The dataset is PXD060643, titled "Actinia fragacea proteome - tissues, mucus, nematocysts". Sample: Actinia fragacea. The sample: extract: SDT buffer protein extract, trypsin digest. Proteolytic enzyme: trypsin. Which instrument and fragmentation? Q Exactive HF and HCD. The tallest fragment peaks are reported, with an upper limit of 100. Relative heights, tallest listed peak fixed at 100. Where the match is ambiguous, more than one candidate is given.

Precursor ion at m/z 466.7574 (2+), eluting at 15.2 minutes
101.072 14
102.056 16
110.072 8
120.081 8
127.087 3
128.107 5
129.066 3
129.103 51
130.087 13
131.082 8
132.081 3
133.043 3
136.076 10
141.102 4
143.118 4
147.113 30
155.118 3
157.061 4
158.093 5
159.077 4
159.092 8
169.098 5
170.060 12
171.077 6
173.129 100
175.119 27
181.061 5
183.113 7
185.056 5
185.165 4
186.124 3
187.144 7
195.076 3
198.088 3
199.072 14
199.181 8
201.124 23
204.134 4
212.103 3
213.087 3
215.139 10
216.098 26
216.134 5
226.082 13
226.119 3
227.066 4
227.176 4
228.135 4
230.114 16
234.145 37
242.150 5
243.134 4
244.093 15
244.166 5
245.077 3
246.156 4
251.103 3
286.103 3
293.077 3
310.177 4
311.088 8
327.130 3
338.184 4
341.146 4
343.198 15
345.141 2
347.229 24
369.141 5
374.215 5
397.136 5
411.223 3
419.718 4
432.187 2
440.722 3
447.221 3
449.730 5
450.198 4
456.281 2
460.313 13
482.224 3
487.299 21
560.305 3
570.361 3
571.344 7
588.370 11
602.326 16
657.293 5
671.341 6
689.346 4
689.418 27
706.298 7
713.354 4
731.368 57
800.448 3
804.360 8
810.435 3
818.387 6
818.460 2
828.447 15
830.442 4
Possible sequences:
1. NETQIISK (99%)
PTMs: none; Chemical formula: C39H69N11O15; Precursor mass error: +3.0 ppm; Share of listed intensity explained: 36%; Cleavages seen: 7 of 7; Source protein: Major antigen-like (LOC116302482, A0A6P8ILJ0); Location: 249-256; Order taken from the database: none
Explained peaks: [(147.113, "y_1 +K"), (234.145, "y_2 +S"), (347.229, "y_3 +I"), (460.313, "y_4 +I"), (588.370, "y_5 +Q"), (689.418, "y_6 +T"), (818.460, "y_7 +E"), (244.093, "b_2 +NE"), (345.141, "b_3 +T"), (129.103, "y_1-H2O"), (130.087, "y_1-NH3"), (216.134, "y_2-H2O"), (570.361, "y_5-H2O"), (571.344, "y_5-NH3"), (800.448, "y_7-H2O"), (226.082, "b_2-H2O"), (227.066, "b_2-NH3"), (327.130, "b_3-H2O"), (216.098, "a_2"), (343.198, "int(TQI)"), (456.281, "int(TQII)"), (101.072, "Q immonium"), (102.056, "E immonium")]